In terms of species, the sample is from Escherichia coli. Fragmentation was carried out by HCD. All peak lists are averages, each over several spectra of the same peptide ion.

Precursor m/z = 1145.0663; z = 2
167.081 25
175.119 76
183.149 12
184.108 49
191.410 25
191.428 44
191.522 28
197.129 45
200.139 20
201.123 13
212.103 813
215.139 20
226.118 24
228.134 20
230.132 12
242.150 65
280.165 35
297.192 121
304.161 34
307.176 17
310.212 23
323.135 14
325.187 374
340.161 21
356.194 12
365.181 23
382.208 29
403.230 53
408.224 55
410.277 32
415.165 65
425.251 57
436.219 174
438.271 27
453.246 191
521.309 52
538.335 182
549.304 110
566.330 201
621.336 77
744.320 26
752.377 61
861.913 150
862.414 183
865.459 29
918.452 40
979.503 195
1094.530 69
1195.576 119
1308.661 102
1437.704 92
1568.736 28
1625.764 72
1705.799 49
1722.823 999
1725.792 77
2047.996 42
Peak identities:
* 175.119 = y1
* 197.129 = internal LT-H2O
* 200.139 = internal NL-CO
* 215.139 = internal LT
* 228.134 = internal NL
* 242.150 = b3
* 304.161 = y2
* 403.230 = y3
* 415.165 = internal PGME
* 436.219 = b5-H2O
* 549.304 = b6-H2O
* 621.336 = y5
* 752.377 = y6
* 861.913 = y15^2+
* 862.414 = y15^2+ M+1
* 865.459 = y7
* 918.452 = y16^2+
* 979.503 = y8
* 1308.661 = y11
* 1437.704 = y12
* 1568.736 = y13
* 1625.764 = y14
* 1705.799 = y15-NH3
* 1722.823 = y15
* 2047.996 = y18
First choice: GALPN(deam)IPGMELTDNLMAFVER - 0.99
Mods: deamidation on N5; Chemical formula: C100H161N25O32S2; Order not shown by the fragments: G1-L3, P4-N5, L11-D13, A17-F18